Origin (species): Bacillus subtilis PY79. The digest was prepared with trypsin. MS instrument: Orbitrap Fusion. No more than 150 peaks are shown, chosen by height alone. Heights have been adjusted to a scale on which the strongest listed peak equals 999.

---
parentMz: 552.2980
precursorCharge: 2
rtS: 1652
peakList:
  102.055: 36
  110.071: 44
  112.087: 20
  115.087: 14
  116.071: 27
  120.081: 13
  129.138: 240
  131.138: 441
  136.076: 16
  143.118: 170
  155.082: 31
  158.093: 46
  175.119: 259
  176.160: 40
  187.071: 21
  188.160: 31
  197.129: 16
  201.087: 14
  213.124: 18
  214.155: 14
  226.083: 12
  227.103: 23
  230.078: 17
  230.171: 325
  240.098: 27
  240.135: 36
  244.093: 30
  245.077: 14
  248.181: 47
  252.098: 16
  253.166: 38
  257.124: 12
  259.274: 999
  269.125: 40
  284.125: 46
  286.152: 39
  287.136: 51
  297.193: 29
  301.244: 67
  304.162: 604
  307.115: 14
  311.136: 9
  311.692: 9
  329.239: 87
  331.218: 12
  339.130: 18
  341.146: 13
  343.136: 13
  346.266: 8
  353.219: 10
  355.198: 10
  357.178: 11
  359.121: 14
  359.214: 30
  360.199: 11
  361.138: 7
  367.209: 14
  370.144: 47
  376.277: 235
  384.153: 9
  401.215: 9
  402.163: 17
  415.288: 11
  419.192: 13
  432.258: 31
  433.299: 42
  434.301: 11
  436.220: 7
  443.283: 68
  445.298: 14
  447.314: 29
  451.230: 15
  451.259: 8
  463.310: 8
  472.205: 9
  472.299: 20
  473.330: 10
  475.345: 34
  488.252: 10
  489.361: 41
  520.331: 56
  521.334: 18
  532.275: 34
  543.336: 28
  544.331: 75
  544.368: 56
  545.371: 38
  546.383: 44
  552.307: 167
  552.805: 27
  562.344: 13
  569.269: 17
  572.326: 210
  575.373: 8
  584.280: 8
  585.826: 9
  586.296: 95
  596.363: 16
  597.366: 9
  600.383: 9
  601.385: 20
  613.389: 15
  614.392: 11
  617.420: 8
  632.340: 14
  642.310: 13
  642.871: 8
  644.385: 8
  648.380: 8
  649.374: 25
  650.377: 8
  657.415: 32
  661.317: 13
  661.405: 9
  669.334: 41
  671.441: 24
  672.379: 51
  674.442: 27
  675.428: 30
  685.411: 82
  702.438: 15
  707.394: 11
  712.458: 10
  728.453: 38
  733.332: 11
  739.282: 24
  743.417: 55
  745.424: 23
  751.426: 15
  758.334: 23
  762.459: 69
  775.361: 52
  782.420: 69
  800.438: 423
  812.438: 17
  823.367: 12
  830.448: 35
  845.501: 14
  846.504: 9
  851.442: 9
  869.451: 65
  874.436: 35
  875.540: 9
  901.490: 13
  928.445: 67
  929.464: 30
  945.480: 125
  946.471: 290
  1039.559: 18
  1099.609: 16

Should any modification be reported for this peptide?
Modified: yes (a TMT 6/10/11-plex tag on the N-terminus).

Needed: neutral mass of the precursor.
Neutral mass = 2 × (m/z − 1.00728) = 1102.581 Da.

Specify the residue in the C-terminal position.
Arginine [R].

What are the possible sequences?
[+229.1629]-VNELDER (0.99)

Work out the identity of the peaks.
102.055 → immonium E
112.087 → immonium R-NH3
129.138 → tag reporter
131.138 → tag reporter
158.093 → y1-NH3
175.119 → y1
230.171 → whole tag
286.152 → y2-H2O
287.136 → y2-NH3
301.244 → a1
304.162 → y2
329.239 → b1
357.178 → internal NEL
402.163 → y3-NH3
415.288 → a2
419.192 → y3
443.283 → b2
472.205 → internal NELD
532.275 → y4
544.331 → a3
572.326 → b3
657.415 → a4
661.317 → y5
685.411 → b4
758.334 → y6-NH3
775.361 → y6
782.420 → b5-H2O
800.438 → b5

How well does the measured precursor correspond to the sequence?
Theoretical m/z = 552.2983, thus error = -0.6 ppm.

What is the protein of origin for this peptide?
Septum site-determining protein DivIVA (divIVA, P71021), residues 50 to 56.

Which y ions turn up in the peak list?
y1, y2, y3, y4, y5 and y6.

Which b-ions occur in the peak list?
b1, b2, b3, b4 and b5.